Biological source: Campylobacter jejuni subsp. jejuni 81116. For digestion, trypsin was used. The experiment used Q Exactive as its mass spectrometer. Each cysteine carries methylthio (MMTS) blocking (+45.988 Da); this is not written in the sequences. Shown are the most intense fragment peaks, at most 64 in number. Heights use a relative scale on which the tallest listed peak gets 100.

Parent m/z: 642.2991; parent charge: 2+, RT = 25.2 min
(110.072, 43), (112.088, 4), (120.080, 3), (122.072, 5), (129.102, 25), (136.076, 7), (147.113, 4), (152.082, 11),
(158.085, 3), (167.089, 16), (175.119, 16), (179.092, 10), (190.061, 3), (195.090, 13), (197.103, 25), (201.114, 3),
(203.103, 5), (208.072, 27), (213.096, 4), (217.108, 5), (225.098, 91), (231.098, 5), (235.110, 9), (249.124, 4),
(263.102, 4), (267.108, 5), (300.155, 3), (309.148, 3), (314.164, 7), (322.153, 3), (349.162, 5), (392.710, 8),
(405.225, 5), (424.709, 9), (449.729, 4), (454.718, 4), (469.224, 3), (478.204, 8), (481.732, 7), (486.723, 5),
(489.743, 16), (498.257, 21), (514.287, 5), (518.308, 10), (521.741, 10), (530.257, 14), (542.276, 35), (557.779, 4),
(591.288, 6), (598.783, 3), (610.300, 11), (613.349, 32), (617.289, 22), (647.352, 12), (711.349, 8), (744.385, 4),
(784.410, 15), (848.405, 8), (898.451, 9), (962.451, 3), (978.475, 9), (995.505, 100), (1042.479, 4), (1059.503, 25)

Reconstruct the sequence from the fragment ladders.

Neutral precursor mass: 1282.584 Da, from m/z 642.2991 at charge 2+.

y series (read from the C-terminus; start 19.018, water plus a proton):
y1 175.119: +156.101 = R
y3 469.224: +294.105 = possibly F + M(+15.99), or M + Y (order not shown)
y5 711.349: +242.125 = possibly E + L/I, or K + N (order not shown)
y6 848.405: +137.056 = H
y8 1059.503: +211.098 = possibly N + P (order not shown)
Delta (MH+ - last y): 224.09 = possibly H + S (order not shown)

Here is the b series, read from the N-terminus and starting from a proton (1.007):
b2 225.098: +224.091 = possibly H + S (order not shown)
b3 322.153: +97.055 = P
b? 962.451: +640.298 = a gap of unknown composition
Subtract the last b ion from the whole peptide (MH+, less water): 303.13 = possibly M(+15.99) + R (order not shown)

From b 322.153, y 848.405 and the neutral mass: 114.04 = N
From b 962.451, y 469.224 and the neutral mass: 147.08 = F
From b 962.451, y 175.119 and the neutral mass: 147.03 = M(+15.99)

What the steps support is [224.091]PNH[242.125]FM(+15.99)R; they leave the rest open.

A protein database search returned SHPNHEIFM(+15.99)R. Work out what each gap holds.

- SH: calculated 224.091, observed 224.091
- EI: calculated 242.127, observed 242.125
The whole peptide comes to 1282.588 Da, against 1282.584 measured.

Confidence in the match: very high, 99%
Fragment matches: y8-CH4SO+ at 995.505, b2+ at 225.098, immonium H at 110.072, a2+ at 197.103, y8+ at 1059.503, y8-CH4SO++ at 498.257, y1+ at 175.119, y6-CH4SO+ at 784.410, y8++ at 530.257, y5-CH4SO+ at 647.352, p-CH4SO++ at 610.300, y4-CH4SO+ at 518.308, y8-NH3++ at 521.741, y7-CH4SO+ at 898.451, y6++ at 424.709, PNHE internal at 478.204, y6-CH4SO++ at 392.710, y6+ at 848.405, y5+ at 711.349, b8++ at 481.732, PNHEI internal at 591.288, HPN internal at 349.162, y3-CH4SO+ at 405.225, immonium R-NH3 at 112.088, y8-NH3+ at 1042.479, y3+ at 469.224, b3+ at 322.153, b8+ at 962.451, y9++ at 598.783, immonium F at 120.080